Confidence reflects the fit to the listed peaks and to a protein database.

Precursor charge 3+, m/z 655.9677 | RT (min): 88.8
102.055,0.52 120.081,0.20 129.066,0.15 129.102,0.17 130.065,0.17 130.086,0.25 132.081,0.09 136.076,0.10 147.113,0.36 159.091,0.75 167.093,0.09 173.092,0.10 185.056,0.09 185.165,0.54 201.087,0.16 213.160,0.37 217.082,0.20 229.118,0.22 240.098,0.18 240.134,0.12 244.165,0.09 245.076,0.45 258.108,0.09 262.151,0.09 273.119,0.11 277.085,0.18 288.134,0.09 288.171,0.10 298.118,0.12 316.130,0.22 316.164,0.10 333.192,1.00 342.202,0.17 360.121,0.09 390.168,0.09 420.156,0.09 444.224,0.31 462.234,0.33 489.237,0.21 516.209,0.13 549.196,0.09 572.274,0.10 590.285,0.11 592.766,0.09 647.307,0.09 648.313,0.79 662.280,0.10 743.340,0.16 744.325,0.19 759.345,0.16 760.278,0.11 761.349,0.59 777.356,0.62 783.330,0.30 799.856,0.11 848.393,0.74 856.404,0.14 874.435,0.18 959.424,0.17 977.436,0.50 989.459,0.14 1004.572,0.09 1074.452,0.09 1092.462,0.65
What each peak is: 102.055: immonium E; 129.102: y1-H2O; 130.086: y1-NH3; 147.113: y1; 159.091: immonium W; 173.092: internal-EA-CO; 185.165: a2; 201.087: internal-EA; 213.160: b2; 217.082: internal-DE-CO; 229.118: internal-ID; 245.076: internal-DE; 273.119: internal-TGN; 277.085: internal-EM(ox); 288.134: internal-EW-CO; 298.118: internal-EW-H2O; 316.130: internal-EW; 316.164: y2-NH3; 333.192: y2; 342.202: b3; 390.168: internal-LEM(ox); 420.156: internal-M(ox)TGN; 444.224: y3-H2O; 462.234: y3; 489.237: b4; 516.209: internal-EAEW; 572.274: b5-H2O; 590.285: b5; 647.307: b6; 648.313: y4; 743.340: b7-H2O; 744.325: b7-NH3; 759.345: y5-H2O; 761.349: b7; 777.356: y5; 848.393: y6; 874.435: b8; 959.424: y7-H2O; 977.436: y7; 989.459: b9; 1074.452: y8-H2O; 1092.462: y8
Candidate sequences:
1. VLEM(ox)TGNIDEAEWEWK | 99%
Formula: C87H128N20O30S
Monoisotopic mass: 1964.8826 Da
Precursor mass error: -0.7 ppm
Protein match: Cholinesterase (BCHE, P06276)
Residues: 557-572

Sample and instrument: Source organism: Homo sapiens. Sample details: extract: depleted plasma, basic reversed-phase peptide fraction; fraction: 8. Protein digestion was performed with trypsin. Fragmentation was carried out by HCD.